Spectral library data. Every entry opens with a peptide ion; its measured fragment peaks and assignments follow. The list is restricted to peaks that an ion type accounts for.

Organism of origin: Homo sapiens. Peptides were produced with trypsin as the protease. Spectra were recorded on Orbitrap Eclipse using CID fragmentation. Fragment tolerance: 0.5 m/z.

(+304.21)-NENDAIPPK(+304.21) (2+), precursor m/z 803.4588
451.38[23] (y1)
627.55[4] (y3-H2O)
645.56[100] (y3)
646.58[3] (y3 M+1)
662.32[3] (b3)
758.66[4] (y4)
777.48[13] (b4)
778.51[2] (b4 M+1)
848.51[24] (b5)
933.66[7] (a6)
943.70[4] (b6-H2O)
961.67[84] (b6)
962.63[4] (b6 M+1)
ID confidence: firm, 99%

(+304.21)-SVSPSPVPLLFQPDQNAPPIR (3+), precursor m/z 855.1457
482.37[62] (y4)
483.39[12] (y4 M+1)
491.39[9] (b2)
578.51[14] (b3)
585.15[23] (b9^2)
641.62[69] (b10^2)
714.98[32] (b11^2)
762.57[18] (b5)
779.44[14] (b12^2)
795.56[17] (y7)
803.94[60] (y14^2)
958.73[82] (b7)
959.71[36] (b7 M+1)
1007.72[100] (y9)
1008.67[44] (y9 M+1)
1041.65[30] (b17^2)
1135.81[24] (y10)
1136.92[12] (y10 M+1)
1168.89[9] (b9)
1195.56[21] (b20^2)
1282.00[8] (b10)
1282.93[20] (y11)
1283.97[10] (y11 M+1)
1557.11[10] (b12)
ID confidence: firm, 99%